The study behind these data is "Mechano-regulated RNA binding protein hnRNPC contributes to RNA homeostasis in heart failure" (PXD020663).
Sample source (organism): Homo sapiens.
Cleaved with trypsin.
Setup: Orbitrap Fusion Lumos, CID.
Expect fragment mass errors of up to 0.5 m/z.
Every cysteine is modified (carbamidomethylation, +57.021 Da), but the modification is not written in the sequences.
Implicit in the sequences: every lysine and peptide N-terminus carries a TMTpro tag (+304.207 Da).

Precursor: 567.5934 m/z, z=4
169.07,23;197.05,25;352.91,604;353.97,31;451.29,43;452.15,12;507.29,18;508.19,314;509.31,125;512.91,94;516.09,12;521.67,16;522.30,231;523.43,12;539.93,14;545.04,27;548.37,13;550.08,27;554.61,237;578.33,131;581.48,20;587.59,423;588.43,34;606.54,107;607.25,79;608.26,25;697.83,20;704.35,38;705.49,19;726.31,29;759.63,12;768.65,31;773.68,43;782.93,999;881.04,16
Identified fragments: y1 = 451.29, y2 = 508.19, y3 = 607.25, y4 = 704.35, y4²⁺ = 352.91, y8²⁺ = 545.04, b11²⁺ = 726.31, b12²⁺ = 782.93, b13³⁺ = 554.61, b14³⁺ = 587.59, b15³⁺ = 606.54, b7²⁺ or b12³⁺ = 522.30, y2 13C = 509.31, y4 13C = 705.49
Suggested sequence: FALPTAHHTLGLPVGK
Probability: 0.99
Calculated mass: 2266.3447 Da
Mass error: -0.1 ppm
Explained intensity: 84%
Backbone bonds with an ion: 6 of 15
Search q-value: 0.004
Protein match: NADH-cytochrome b5 reductase 1 (CYB5R1, Q9UHQ9)
Location: 66-81
Measured neutral mass: 2266.344 Da
Stretches of unproven order: F1-H8, T9-G11